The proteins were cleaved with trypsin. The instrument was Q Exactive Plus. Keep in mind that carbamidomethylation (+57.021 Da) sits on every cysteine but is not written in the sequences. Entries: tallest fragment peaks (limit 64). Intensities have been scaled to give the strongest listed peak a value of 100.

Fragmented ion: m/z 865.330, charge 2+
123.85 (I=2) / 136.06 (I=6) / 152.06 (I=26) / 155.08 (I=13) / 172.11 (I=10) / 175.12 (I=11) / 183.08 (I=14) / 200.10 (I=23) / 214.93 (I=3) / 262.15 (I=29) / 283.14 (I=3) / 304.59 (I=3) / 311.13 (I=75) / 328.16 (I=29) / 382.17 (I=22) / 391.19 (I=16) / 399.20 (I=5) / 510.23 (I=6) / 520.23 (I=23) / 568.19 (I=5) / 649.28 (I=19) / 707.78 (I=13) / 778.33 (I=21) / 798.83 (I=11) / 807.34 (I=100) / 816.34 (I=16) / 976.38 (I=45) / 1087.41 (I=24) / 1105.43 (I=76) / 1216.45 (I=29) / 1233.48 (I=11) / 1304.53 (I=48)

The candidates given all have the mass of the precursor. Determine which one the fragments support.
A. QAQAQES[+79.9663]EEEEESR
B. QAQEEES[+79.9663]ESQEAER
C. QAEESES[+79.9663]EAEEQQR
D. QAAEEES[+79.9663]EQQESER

Option A: QAQAQES[+79.9663]EEEEESR. Match counts for b and y ions: 9 for A, 3 for B, 2 for C and 4 for D.

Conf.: near certain, 99%
Annotation:
mz,ion
175.12,y1
262.15,y2
391.19,y3
520.23,y4
649.28,y5
778.33,y6
200.10,b2
328.16,b3
399.20,b4
976.38,y8-H3PO4
1105.43,y9-H3PO4
1233.48,y10-H3PO4
1304.53,y11-H3PO4
183.08,b2-NH3
311.13,b3-NH3
382.17,b4-NH3
510.23,b5-NH3
172.11,a2
816.34,p-H3PO4^2